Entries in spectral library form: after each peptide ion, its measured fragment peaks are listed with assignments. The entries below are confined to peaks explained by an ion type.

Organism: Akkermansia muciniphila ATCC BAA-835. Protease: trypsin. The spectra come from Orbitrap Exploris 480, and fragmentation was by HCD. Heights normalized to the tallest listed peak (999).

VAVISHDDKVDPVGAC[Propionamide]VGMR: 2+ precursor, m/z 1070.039
[
110.071[27] [Imm-H]
171.113[69] [b2]
175.119[57] [y1]
270.181[158] [b3]
340.124[24] [internal SHD]
355.271[26] [a4]
363.181[49] [y3]
371.228[18] [internal AVIS]
383.265[27] [b4]
455.151[27] [internal SHDD]
462.249[23] [y4]
470.295[23] [b5]
496.216[23] [internal HDDK]
579.362[36] [a6]
589.346[37] [b6-H2O]
607.357[48] [b6]
636.294[55] [y5]
707.331[23] [y6]
722.383[130] [b7]
764.355[106] [y7]
835.393[109] [y15++]
837.412[117] [b8]
870.394[19] [y16-NH3++]
878.913[160] [y16++]
879.410[191] [y16++ M+1]
935.452[113] [y17++]
943.456[22] [y9-NH3]
960.476[999] [y9]
965.504[103] [b9]
984.988[62] [y18++]
1046.563[83] [b10-H2O]
1061.533[192] [p-NH3++]
1064.574[69] [b10]
1075.502[214] [y10]
1161.584[26] [b11-H2O]
1174.571[119] [y11]
1179.601[477] [b11]
1302.669[106] [y12]
1375.715[36] [b13]
1417.698[88] [y13]
1532.720[98] [y14]
1669.788[37] [y15]
1756.826[55] [y16]
]
Match probability: 0.90

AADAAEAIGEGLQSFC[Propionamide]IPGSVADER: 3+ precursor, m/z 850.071
[
101.071[26] [Imm-Q]
120.081[122] [Imm-F]
143.082[25] [b2]
143.118[21] [internal IG-CO]
155.081[20] [internal PG]
171.113[19] [internal IG]
175.119[43] [y1]
258.109[55] [b3]
272.125[23] [internal AAE]
304.163[147] [y2]
329.144[50] [b4]
343.162[23] [internal AAEA]
400.183[48] [b5]
415.704[207] [y8++]
419.189[21] [y3]
490.226[43] [y4]
511.211[25] [b6-H2O]
527.247[30] [internal PGSVAD]
529.225[85] [b6]
572.267[39] [y5-NH3]
582.249[20] [b7-H2O]
589.295[26] [y5]
600.259[149] [b7]
676.328[42] [y6]
685.354[22] [a8]
713.347[108] [b8]
733.348[85] [y7]
770.365[41] [b9]
813.380[20] [y8-NH3]
830.401[999] [y8]
899.414[29] [b10]
943.486[112] [y9]
1051.515[18] [b12-H2O]
1069.521[32] [b12]
1117.533[148] [y10]
1197.580[23] [b13]
1264.598[38] [y11]
1351.632[49] [y12]
]
Match probability: 0.90

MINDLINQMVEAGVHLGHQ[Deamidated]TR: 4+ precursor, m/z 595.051
[
101.071[120] [Imm-Q]
104.053[415] [Imm-M]
110.071[186] [Imm-H]
175.120[87] [y1]
201.124[107] [internal DL-CO]
217.137[525] [a2]
229.118[113] [internal DL]
230.077[114] [internal ND]
243.109[186] [internal NQ]
245.133[152] [b2]
276.167[197] [y2]
343.161[325] [internal IND]
425.220[255] [y7++]
474.202[352] [b4]
503.264[176] [y9++]
538.784[499] [y10++]
559.291[162] [a5]
570.255[76] [b5-NH3]
587.286[434] [b5]
599.291[417] [y5]
603.306[714] [y11++]
652.840[999] [y12++]
683.347[67] [b6-NH3]
700.369[176] [b6]
712.375[364] [y6]
718.360[488] [y13++]
773.876[136] [y14-NH3++]
782.389[112] [y14++]
839.411[172] [y15++]
849.434[363] [y7]
895.955[68] [y16++]
925.445[102] [b8-NH3]
942.474[136] [b8]
1005.526[133] [y9]
1076.562[136] [y10]
1205.600[109] [y11]
]
Match probability: 0.98